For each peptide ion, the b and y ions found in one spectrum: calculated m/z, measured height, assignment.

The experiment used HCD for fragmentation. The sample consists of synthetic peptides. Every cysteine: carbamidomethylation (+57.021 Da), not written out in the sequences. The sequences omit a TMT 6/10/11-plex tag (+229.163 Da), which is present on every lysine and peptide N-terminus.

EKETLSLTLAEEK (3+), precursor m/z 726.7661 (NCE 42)
358.739 4 b2++
359.213 10 b1
376.276 59 y1
423.260 25 b3++
473.784 57 b4++
505.318 37 y2
530.326 49 b5++
573.842 100 b6++
630.384 27 b7++
634.361 35 y3
680.908 28 b8++
705.398 57 y4
716.471 5 b2
737.450 5 b9++
772.969 4 b10++
818.482 19 y5
845.513 7 b3
919.530 15 y6
946.561 8 b4
1032.614 6 y7
1059.645 7 b5
1119.646 8 y8
1146.677 7 b6
1232.730 3 y9
1259.761 4 b7

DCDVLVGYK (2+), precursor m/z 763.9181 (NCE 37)
345.197 23 b1
376.276 32 y1
505.228 6 b2
539.339 15 y2
596.361 65 y3
620.255 100 b3
695.429 31 y4
719.323 53 b4
808.513 25 y5
832.407 68 b5
907.581 20 y6
931.476 37 b6
988.497 18 b7
1022.608 5 y7
1151.560 8 b8
1182.639 8 y8

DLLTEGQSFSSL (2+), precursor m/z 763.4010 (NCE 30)
132.102 9 y1
219.134 39 y2
306.166 22 y3
345.197 19 b1
458.281 16 b2
571.365 67 b3
672.413 54 b4
801.456 100 b5
858.477 41 b6
986.536 83 b7
1073.568 46 b8
1220.636 24 b9

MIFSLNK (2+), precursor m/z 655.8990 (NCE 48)
361.211 100 b1
376.276 20 y1
474.295 31 b2
490.319 14 y2
603.403 6 y3
621.363 14 b3
690.435 7 y4
708.395 12 b4
821.479 2 b5
837.503 6 y5
935.522 1 b6
950.587 2 y6

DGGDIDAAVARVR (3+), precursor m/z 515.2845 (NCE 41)
175.119 24 y1
251.166 2 y4++
274.187 5 y2
300.701 5 y5++
336.219 6 y6++
345.197 6 b1
371.738 100 y7++
402.219 2 b2
429.251 5 y8++
430.288 2 y3
459.240 7 b3
485.793 27 y9++
501.326 8 y4
574.267 75 b4
600.328 15 y12++
635.833 8 b11++
671.431 3 y6
685.367 3 b12++
687.351 9 b5
742.468 4 y7
802.378 34 b6
857.495 2 y8
873.415 6 b7
944.452 4 b8

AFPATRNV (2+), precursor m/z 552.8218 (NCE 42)
118.086 2 y1
232.129 7 y2
301.207 68 b1
329.188 3 y6++
388.230 5 y3
437.261 22 b6++
448.276 100 b2
489.278 4 y4
494.282 6 b7++
545.328 8 b3
560.315 4 y5
616.366 46 b4
657.368 30 y6
717.413 14 b5
804.436 13 y7

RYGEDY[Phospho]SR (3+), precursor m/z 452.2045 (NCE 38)
175.119 29 y1
193.639 12 b1++
262.151 19 y2
275.171 3 b2++
303.682 6 b3++
310.607 2 y4++
368.203 14 b4++
386.271 3 b1
425.716 100 b5++
505.181 37 y3
547.231 16 b6++
590.747 15 b7++
620.208 40 y4
749.250 5 y5
806.272 12 y6
969.335 8 y7

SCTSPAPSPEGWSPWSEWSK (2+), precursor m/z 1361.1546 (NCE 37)
317.202 20 b1
376.276 41 y1
463.308 51 y2
477.233 32 b2
578.281 51 b3
649.387 62 y3
665.313 100 b4
762.365 10 b5
778.430 20 y4
804.388 2 y11++
833.402 99 b6
852.915 6 y12++
865.462 38 y5
944.957 5 y14++
1017.487 34 b8
1051.541 7 y6
1148.594 71 y7
1235.626 29 y8
1243.583 12 b10
1300.604 7 b11
1421.705 4 y9
1478.727 9 y10
1486.683 5 b12
1573.715 3 b13
1704.822 4 y12

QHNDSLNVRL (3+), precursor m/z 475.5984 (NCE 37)
132.102 5 y1
248.147 41 b2++
288.203 10 y2
305.169 55 b3++
358.229 100 b1
362.682 75 b4++
387.271 17 y3
406.198 21 b5++
495.288 63 b2
501.314 85 y4
519.762 3 b7++
534.283 3 y9++
609.331 3 b3
614.398 39 y5
701.430 48 y6
724.358 5 b4
811.390 4 b5
816.457 28 y7
930.500 13 y8

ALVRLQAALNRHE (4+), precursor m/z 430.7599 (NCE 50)
148.060 16 y1
285.119 42 y2
301.207 82 b1
335.234 100 b4++
391.776 15 b5++
414.291 92 b2
441.220 9 y3
455.805 54 b6++
491.324 10 b7++
513.360 47 b3
526.843 6 b8++
555.263 27 y4
640.406 2 b10++
668.347 9 y5
739.385 4 y6
782.545 3 b5
910.604 3 b6
981.641 2 b7

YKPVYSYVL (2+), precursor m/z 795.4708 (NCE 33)
231.170 8 y2
393.234 4 b1
394.234 1 y3
473.810 17 b4++
555.342 27 b5++
598.858 71 b6++
599.358 42 y8++
680.389 100 b7++
729.924 60 b8++
750.491 9 b2
946.613 4 b4
1109.676 3 b5
1196.708 5 b6
1197.708 4 y8
1359.771 3 b7

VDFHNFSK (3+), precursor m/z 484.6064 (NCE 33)
329.239 3 b1
364.700 62 b4++
376.276 27 y1
421.722 74 b5++
431.243 14 y5++
444.266 97 b2
463.308 76 y2
495.256 6 b6++
504.777 11 y6++
591.334 100 b3
610.376 59 y3
724.419 57 y4
728.393 13 b4

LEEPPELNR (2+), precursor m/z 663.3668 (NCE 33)
175.119 24 y1
289.162 3 y2
343.254 22 b1
402.246 26 y3
472.297 31 b2
601.339 82 b3
628.341 5 y5
698.392 13 b4
725.394 100 y6
854.437 18 y7
924.488 36 b6
983.479 25 y8
1037.572 11 b7
1151.615 13 b8